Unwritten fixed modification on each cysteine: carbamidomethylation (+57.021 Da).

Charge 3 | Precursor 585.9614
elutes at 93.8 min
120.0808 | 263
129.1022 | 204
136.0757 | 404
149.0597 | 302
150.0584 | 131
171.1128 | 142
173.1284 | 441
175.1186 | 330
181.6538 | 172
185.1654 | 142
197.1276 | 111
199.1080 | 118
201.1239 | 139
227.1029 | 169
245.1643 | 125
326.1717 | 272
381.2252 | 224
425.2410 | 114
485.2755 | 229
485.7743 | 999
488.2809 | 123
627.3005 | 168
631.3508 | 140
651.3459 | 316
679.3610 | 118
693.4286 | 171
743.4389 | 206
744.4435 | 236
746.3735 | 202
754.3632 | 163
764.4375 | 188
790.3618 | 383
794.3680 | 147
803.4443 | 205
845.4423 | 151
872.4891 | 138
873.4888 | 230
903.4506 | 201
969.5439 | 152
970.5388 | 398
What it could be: {"VAEEPVEVLYTEYSK": "90%"}
Molecular formula: C80H122N16O28
Matched intensity: 20%
Cleavages seen: 6 of 14
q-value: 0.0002
Source protein: Possible transferase (Possibly glycosyltransferase) (Rv3631, O06376)
Organism: Mycobacterium tuberculosis
Observed mass: 1754.862 Da
Order taken from the database: V1-A2, E3-E7, T11-E12, Y13-K15
Annotated peaks:
Imm-Y	136.0757
y6	790.3618
y1-H2O	129.1022
y7	903.4506
y5	627.3005
b7	754.3632
b2	171.1128
y3++	199.1080

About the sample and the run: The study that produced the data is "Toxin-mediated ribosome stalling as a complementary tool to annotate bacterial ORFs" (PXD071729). Organism(s): Mycobacterium tuberculosis H37Rv. Proteins were proteolysed with trypsin. For these measurements the instrument was Orbitrap Eclipse.